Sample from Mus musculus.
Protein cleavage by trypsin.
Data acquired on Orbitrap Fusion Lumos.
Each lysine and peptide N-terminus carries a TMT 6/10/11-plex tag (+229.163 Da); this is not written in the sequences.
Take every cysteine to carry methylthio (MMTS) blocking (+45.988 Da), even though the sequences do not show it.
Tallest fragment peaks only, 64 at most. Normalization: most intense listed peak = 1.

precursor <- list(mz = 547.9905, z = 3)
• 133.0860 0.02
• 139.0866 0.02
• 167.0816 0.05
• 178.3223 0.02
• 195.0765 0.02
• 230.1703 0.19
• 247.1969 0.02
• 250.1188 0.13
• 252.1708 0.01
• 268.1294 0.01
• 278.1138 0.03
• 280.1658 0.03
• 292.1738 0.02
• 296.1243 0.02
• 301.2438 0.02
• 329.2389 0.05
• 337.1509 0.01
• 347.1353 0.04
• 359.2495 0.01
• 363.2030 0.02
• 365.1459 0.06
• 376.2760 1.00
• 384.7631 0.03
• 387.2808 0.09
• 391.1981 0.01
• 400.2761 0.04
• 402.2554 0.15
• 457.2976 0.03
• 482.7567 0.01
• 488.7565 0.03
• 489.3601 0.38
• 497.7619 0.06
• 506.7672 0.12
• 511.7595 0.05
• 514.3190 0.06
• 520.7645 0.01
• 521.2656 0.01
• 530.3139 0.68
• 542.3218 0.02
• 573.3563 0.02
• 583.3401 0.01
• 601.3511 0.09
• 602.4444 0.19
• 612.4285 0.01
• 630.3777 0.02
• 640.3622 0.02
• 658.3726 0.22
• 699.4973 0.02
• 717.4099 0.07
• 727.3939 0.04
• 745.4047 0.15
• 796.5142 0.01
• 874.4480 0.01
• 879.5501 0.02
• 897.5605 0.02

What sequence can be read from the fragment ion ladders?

Precursor m/z 547.9905 at 3+ works out to 1640.950 Da neutral mass.

Beginning at water plus a proton (19.018), read the y ions from the C-terminus:
y1 376.2760: +357.2582 = K(+229.16)
y2 489.3601: +113.0841 = L/I
y3 602.4444: +113.0843 = L/I
y4 699.4973: +97.0529 = P
y ion 897.5605: +198.0632 = an open gap
Gap between the last y ion and the whole peptide (MH+): 744.40 = an open gap

Starting from a proton (1.007), the b series reads from the N-terminus:
b1 329.2389: +328.2316 = V with the terminal +229.16
b2 400.2761: +71.0372 = A
b3 457.2976: +57.0215 = G
b4 514.3190: +57.0214 = G
b5 601.3511: +87.0321 = S
b6 658.3726: +57.0215 = G
b7 745.4047: +87.0321 = S
b8 874.4480: +129.0433 = E

Across the two ladders, b 874.4480 to the complement of y 699.4973: 69.02 = S(-18.01)

The matched peptide is VAGGSGSES(-18.01)PLLK, calculated mass 1640.950 Da. The ladders do not distinguish L from I.

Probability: 90%
Peak assignments:
ion	m/z
internal-S(-18.01)P-CO	139.0866
internal-S(-18.01)P	167.0816
whole tag	230.1703
internal-ES(-18.01)P-H2O	278.1138
internal-S(-18.01)PL	280.1658
internal-ES(-18.01)P	296.1243
a1	301.2438
b1	329.2389
y1-NH3	359.2495
y1	376.2760
y5(2+)	384.7631
b2	400.2761
b3	457.2976
y2	489.3601
b4	514.3190
a5	573.3563
b5-H2O	583.3401
b5	601.3511
y3	602.4444
a6	630.3777
b6-H2O	640.3622
b6	658.3726
y4	699.4973
a7	717.4099
b7-H2O	727.3939
b7	745.4047
b8	874.4480
y6-H2O	879.5501
y6	897.5605